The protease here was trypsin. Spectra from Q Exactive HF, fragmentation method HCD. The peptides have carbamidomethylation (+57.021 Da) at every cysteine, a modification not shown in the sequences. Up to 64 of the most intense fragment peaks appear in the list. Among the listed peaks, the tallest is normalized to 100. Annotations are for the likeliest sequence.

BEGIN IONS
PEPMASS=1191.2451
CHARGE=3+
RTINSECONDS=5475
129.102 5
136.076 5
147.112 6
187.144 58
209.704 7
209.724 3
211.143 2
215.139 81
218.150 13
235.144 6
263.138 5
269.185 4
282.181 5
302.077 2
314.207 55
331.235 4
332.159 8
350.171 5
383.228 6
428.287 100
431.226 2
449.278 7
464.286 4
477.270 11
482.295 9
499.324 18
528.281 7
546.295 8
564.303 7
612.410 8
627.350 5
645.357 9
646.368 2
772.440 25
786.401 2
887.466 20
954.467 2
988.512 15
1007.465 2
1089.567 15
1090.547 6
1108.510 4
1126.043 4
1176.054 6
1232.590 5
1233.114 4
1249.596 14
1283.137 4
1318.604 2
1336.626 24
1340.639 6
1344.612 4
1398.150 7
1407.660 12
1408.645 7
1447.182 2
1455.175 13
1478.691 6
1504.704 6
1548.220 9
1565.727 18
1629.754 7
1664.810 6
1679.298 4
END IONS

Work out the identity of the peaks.
147.112 y1 +K, 218.150 y2 +A, 331.235 y3 +L, 428.287 y4 +P, 499.324 y5 +A, 612.410 y6 +L, 772.440 y7 +C, 887.466 y8 +N[+0.9840], 988.512 y9 +T, 1089.567 y10 +T, 1249.596 y11 +C, 1336.626 y12 +S, 1407.660 y13 +A, 1478.691 y14 +A, 1565.727 y15 +S, 1664.810 y16 +V, 1176.054 y22^2+, 1232.590 y23^2+ +L, 1283.137 y24^2+ +T, 1340.639 y25^2+ +D, 1398.150 y26^2+ +D, 1455.175 y27^2+ +N, 1504.704 y28^2+ +V, 1548.220 y29^2+ +S, 1629.754 y30^2+ +Y, 1679.298 y31^2+ +V, 215.139 b2 +TI, 314.207 b3 +V, 477.270 b4 +Y, 564.303 b5 +S, 1007.465 b9, 1108.510 b10 +T, 954.467 b17^2+, 129.102 y1-H2O, 482.295 y5-NH3, 1318.604 y12-H2O, 546.295 b5-H2O, 645.357 b6-H2O, 187.144 a2, 449.278 a4, 211.143 internal-PL, 235.144 internal-VY-CO, 263.138 internal-VY, 282.181 internal-LAP, 332.159 internal-VYS-H2O, 350.171 internal-VYS, 136.076 immonium Y

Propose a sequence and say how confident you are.
TIVYSVNDDTLTNDDKIVSAASCTTN[+0.9840]CLAPLAK
How sure: confident

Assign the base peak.
The peak at m/z 428.287 is the ion y4, which here means the last 4 residues (PLAK), charge 1+.

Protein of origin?
Glyceraldehyde-3-phosphate dehydrogenase (BSQ49_03160, A0A3Q8CSH0, Liquorilactobacillus hordei), residues 130 to 162.

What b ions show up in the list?
b2, b3, b4, b5, b9, b10 and b17.